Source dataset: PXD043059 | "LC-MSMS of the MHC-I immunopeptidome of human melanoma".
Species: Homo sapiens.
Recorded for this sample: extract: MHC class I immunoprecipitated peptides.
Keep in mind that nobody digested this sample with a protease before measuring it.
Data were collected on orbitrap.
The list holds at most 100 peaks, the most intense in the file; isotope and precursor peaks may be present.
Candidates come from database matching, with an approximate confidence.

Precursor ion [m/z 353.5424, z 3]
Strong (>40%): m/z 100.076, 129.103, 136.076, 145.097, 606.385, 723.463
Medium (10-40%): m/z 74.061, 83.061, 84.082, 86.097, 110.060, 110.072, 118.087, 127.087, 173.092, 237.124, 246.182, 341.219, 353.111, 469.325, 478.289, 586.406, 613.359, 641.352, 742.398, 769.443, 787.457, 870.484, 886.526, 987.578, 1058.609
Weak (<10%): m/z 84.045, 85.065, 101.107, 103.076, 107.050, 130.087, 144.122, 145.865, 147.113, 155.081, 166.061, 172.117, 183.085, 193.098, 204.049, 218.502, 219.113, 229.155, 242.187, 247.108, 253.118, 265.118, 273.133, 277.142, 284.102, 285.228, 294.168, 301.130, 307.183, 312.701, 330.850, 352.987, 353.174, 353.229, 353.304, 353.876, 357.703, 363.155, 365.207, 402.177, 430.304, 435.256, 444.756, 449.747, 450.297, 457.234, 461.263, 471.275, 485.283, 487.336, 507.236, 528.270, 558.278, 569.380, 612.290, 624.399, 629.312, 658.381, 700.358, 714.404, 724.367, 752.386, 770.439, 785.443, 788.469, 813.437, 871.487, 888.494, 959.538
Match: ATYHRAIKV (99%)
PTMs: none; Calculated monoisotopic mass: 1057.6033 Da; Precursor error: +2.0 ppm; Bond coverage: 8 of 8; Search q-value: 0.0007
Annotation: 74.061 [immonium T] | 84.082 [immonium K-NH3] | 86.097 [immonium L/I] | 100.076 [y1-H2O] | 101.107 [immonium K] | 110.072 [immonium H] | 118.087 [y1] | 136.076 [immonium Y] | 145.097 [a2] | 155.081 [b2-H2O] | 173.092 [b2] | 229.155 [y2-NH3] | 246.182 [y2] | 365.207 [internal-HRA] | 402.177 [internal-TYH] | 430.304 [y4] | 435.256 [y7-NH3(2+)] | 457.234 [internal-YHR] | 469.325 [internal-RAIK] | 471.275 [b8(2+)] | 478.289 [internal-HRAI] | 485.283 [y8-H2O(2+)] | 528.270 [internal-YHRA] | 558.278 [internal-TYHR] | 569.380 [y5-NH3] | 586.406 [y5] | 612.290 [b5-NH3] | 629.312 [b5] | 700.358 [b6] | 723.463 [y6] | 785.443 [a7] | 813.437 [b7] | 886.526 [y7] | 987.578 [y8] | 1058.609 [parent]